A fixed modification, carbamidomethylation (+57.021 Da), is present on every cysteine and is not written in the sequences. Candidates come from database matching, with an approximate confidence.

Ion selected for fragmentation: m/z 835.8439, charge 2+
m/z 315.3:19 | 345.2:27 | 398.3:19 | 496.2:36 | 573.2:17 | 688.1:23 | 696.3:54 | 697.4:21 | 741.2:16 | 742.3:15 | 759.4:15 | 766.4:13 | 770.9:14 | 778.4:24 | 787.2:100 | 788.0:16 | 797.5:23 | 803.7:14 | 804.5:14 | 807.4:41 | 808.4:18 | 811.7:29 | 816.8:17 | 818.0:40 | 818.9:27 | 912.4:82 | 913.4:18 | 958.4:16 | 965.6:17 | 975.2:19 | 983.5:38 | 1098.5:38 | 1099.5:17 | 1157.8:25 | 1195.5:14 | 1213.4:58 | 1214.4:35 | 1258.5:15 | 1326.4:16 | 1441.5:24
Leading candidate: NDDLDDASESLT[+79.9663]PAK
Conf.: fairly high
Lower-ranked matches: NDDLDDASES[+79.9663]LTPAK - very low
Monoisotopic mass: 1669.6720 Da
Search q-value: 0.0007
Measured neutral mass: 1669.673 Da
Identified fragments for the leading candidate: 787.2 (parent-H3PO4++); 912.4 (y8); 1213.4 (y11); 696.3 (y6); 983.5 (y9); 1098.5 (y10); 496.2 (y4); 1214.4 (y11 isotope); 345.2 (b3); 1441.5 (y13); 688.1 (b6); 697.4 (y6 isotope); 398.3 (y4-H3PO4); 975.2 (b9); 315.3 (y3); 913.4 (y8 isotope); 573.2 (b5); 1099.5 (y10 isotope); 1326.4 (y12); 958.4 (b9-NH3); 741.2 (b7-H2O); 1258.5 (b12-H3PO4); 759.4 (b7); 1195.5 (y11-H2O)

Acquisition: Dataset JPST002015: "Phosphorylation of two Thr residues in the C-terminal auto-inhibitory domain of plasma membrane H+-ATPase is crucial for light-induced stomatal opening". Derived from Arabidopsis thaliana. Sample conditions: material: guard cell protoplasts; extract: phosphopeptides (HAMMOC enrichment). Proteins were cut into peptides with trypsin. For these measurements the instrument was LTQ Orbitrap. Fragments were measured at unit resolution, so match them within 0.5 m/z.